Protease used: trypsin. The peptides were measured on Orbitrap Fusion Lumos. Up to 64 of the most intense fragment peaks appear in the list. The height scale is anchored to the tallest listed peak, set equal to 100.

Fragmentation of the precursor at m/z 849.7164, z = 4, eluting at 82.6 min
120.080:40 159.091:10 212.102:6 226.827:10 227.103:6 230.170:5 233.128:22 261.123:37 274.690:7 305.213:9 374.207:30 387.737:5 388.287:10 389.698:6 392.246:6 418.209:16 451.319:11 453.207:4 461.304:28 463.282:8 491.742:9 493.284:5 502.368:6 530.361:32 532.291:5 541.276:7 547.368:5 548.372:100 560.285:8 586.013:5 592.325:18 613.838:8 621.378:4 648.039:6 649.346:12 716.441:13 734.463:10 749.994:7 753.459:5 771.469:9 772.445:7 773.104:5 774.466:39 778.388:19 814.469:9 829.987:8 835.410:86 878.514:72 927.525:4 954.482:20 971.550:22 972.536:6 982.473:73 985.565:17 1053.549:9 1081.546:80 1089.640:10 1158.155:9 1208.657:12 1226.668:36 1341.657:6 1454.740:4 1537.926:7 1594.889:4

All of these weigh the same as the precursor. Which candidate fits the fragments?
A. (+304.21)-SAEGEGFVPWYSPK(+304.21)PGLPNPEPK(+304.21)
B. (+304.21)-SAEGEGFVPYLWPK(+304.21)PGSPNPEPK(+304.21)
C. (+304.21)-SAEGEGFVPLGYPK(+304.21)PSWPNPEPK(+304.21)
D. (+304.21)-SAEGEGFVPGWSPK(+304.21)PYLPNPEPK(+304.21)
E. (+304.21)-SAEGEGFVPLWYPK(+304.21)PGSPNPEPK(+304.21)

Choice B ((+304.21)-SAEGEGFVPYLWPK(+304.21)PGSPNPEPK(+304.21)).

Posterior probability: 0.99
Assigned peaks: 548.372 [y2]; 835.410 [b6]; 1081.546 [b8]; 982.473 [b7]; 878.514 [y11 2+]; 120.080 [Imm-F]; 774.466 [y4]; 261.123 [internal PY]; 1226.668 [y9]; 530.361 [y2-H2O]; 374.207 [internal PYL]; 971.550 [y12 2+]; 233.128 [internal PY-CO]; 954.482 [a7]; 778.388 [b5]; 592.325 [b3]; 985.565 [y6]; 716.441 [internal WPK(+304.21)]; 1208.657 [y9-H2O]; 649.346 [b4]; 451.319 [y1]; 159.091 [Imm-W]; 1089.640 [internal PYLWPK(+304.21)]; 1158.155 [y15 2+]; 305.213 [cleaved tag]; 1053.549 [a8]; 771.469 [internal PK(+304.21)PGS]; 463.282 [b2]; 613.838 [y9 2+]; 560.285 [internal PYLW]; 829.987 [y10 2+]; 274.690 [y2 2+]; 772.445 [y15 3+]; 392.246 [b1]; 227.103 [internal PE]; 1341.657 [b10]; 648.039 [y12 3+]; 212.102 [internal PN]; 586.013 [y11 3+]; 493.284 [y6 2+]; 387.737 [y4 2+]; 1454.740 [b11]; 453.207 [internal PGSPN]